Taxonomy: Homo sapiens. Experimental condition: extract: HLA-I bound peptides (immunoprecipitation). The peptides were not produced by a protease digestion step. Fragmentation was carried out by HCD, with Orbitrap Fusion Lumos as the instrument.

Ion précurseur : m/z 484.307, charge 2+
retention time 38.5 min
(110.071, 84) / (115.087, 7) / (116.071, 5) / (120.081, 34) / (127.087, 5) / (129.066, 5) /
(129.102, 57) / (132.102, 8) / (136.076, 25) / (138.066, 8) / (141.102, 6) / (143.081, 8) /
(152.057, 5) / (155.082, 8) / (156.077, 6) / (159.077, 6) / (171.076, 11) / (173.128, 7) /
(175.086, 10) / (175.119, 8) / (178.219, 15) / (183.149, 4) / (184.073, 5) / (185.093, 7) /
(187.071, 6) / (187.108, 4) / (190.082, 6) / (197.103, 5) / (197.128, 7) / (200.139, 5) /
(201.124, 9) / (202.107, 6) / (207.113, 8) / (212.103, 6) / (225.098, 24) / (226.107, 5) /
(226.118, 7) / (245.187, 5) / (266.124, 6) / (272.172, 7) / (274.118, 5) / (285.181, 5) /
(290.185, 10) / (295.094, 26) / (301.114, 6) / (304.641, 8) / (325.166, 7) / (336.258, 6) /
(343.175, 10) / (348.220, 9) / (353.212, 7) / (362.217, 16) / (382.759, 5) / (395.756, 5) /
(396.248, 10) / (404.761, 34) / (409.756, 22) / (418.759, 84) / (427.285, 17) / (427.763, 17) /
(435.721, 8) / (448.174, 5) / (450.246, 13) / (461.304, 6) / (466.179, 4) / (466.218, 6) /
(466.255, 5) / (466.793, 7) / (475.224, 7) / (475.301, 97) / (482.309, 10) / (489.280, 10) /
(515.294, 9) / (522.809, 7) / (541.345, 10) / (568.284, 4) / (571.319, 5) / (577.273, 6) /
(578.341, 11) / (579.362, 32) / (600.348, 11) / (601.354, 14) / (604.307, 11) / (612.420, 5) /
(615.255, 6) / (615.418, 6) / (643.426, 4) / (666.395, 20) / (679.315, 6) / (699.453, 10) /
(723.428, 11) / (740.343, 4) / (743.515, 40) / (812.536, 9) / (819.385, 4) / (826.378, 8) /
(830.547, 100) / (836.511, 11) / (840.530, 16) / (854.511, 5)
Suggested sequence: HSKRTLLI
Estimated confidence: firm
Alternatives: none in contention
Calculated monoisotopic mass: 966.5974 Da; Explained intensity: 40%; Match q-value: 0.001; Protein: Vimentin (VIM, P08670); Position in protein: 437-444; Neutral mass: 966.599 Da
Peak annotations: 132.102 is y1 | 245.187 is y2 | 615.418 is y5 | 743.515 is y6 | 830.547 is y7 | 225.098 is b2 | 723.428 is b6 | 362.217 is b6^2 | 836.511 is b7 | 418.759 is b7^2 | 812.536 is y7-H2O | 353.212 is b6-H2O^2 | 409.756 is b7-H2O^2 | 197.103 is a2 | 475.301 is p-H2O^2 | 110.071 is imm. H